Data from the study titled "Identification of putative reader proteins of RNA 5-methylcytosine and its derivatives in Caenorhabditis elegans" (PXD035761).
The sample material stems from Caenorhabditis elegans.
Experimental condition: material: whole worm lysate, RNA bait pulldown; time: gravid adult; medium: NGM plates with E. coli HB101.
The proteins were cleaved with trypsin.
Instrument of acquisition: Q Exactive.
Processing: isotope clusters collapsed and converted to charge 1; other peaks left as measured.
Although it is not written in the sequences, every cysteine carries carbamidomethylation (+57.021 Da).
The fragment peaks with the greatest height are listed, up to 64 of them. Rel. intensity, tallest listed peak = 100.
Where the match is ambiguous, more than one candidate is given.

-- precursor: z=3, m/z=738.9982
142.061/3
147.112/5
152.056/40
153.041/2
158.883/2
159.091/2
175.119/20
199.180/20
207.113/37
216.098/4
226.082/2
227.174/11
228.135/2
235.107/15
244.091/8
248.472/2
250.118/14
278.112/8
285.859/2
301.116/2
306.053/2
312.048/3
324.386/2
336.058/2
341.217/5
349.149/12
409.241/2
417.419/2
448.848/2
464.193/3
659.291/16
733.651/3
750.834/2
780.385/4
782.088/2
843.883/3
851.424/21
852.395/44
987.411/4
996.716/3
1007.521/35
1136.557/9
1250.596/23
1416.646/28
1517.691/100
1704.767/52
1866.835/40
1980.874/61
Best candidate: AYNYWTVSSRPENNENDR
Confidence: 90%
Modified residues: none
Theoretical neutral mass: 2213.9726 Da
Error: +0.1 ppm
Order not shown by the fragments: A1-Y2, S8-R10, P11-D17
Ion assignments: 159.09 (imm(W)), 175.12 (y1), 207.11 (a2), 216.10 (int. EN-CO), 226.08 (int. EN-H2O), 235.11 (b2), 244.09 (int. EN), 250.12 (int. YN-CO), 278.11 (int. YN), 349.15 (b3), 464.19 (int. NYW), 659.29 (y11++), 750.83 (y13-NH3++), 843.88 (y14-NH3++), 852.40 (y14++), 987.41 (y8), 1416.65 (y12), 1517.69 (y13), 1866.84 (y15), 1980.87 (y16)